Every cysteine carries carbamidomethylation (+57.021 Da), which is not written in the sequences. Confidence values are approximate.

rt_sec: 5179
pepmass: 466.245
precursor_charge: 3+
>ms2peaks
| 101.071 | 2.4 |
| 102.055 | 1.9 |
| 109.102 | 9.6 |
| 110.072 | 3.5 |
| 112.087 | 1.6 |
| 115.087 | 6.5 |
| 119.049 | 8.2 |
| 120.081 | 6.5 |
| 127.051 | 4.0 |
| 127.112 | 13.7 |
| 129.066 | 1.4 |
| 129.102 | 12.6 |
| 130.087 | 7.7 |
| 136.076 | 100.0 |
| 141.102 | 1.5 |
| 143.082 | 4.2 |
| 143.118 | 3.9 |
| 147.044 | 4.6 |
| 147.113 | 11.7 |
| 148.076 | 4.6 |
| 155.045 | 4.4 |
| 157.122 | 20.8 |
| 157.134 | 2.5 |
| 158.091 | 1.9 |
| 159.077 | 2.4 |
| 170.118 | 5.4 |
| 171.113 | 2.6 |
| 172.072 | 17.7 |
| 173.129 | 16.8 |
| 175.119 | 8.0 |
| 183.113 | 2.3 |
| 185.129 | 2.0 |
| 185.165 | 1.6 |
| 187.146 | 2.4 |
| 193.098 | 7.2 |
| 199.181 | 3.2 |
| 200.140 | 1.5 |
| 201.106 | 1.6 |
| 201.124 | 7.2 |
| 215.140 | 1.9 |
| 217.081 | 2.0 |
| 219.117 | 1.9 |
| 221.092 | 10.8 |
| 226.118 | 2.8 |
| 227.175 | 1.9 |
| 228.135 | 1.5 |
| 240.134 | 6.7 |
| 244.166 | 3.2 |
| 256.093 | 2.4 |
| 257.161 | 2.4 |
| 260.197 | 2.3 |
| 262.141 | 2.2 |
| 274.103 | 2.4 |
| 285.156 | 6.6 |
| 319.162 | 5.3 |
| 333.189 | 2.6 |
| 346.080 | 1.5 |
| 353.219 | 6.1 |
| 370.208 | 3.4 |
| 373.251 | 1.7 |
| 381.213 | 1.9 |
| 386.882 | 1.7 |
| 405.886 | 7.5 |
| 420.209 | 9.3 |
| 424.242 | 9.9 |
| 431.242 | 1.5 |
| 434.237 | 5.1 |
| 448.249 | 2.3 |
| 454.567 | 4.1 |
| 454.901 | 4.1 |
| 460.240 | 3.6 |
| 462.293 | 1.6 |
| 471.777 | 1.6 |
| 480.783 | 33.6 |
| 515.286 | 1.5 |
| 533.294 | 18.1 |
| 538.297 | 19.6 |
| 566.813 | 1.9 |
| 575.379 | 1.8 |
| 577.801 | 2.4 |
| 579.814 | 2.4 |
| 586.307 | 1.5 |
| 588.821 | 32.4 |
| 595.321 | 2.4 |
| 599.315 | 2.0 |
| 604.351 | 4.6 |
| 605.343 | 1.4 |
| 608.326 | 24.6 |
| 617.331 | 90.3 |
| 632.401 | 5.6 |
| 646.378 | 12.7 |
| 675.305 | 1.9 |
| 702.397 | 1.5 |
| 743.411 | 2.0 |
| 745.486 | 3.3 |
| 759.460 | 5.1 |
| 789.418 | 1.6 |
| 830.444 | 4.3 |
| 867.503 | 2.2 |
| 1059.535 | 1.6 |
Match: YGTDLSRGLTSAR (99%)
Mods: none
Chemical formula: C58H97N19O21
Calculated mass: 1395.7106 Da
Cleavages seen: 8 of 12
Protein match: Sodium/potassium-transporting ATPase subunit alpha-1 (ATP1A1, P05023)
Protein's organism: Homo sapiens
Identified fragments: imm R-NH3 112.087 | imm Y 136.076 | internal GL-CO 143.118 | y_1-NH3+ 158.091 | internal GT 159.077 | internal GL 171.113 | internal LS-CO 173.129 | y_1+ 175.119 | internal LS-H2O 183.113 | internal LT-CO 187.146 | a_2+ 193.098 | internal LS 201.124 | internal LT 215.140 | internal TD 217.081 | b_2+ 221.092 | internal GTD-H2O 256.093 | internal GTD 274.103 | y_3+ 333.189 | y_8++ 424.242 | y_4+ 434.237 | parent-H2O+++ 460.240 | y_9-H2O++ 471.777 | y_9++ 480.783 | y_10++ 538.297 | y_11-H2O++ 579.814 | y_11++ 588.821 | y_12-H2O++ 608.326 | y_12++ 617.331 | y_7-NH3+ 743.411 | y_8-NH3+ 830.444

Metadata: The sample analysed here came from Homo sapiens. Conditions of this sample: method: Q Exactive, LC-MS/MS. The proteins were cleaved with trypsin. Peptides were fragmented with HCD.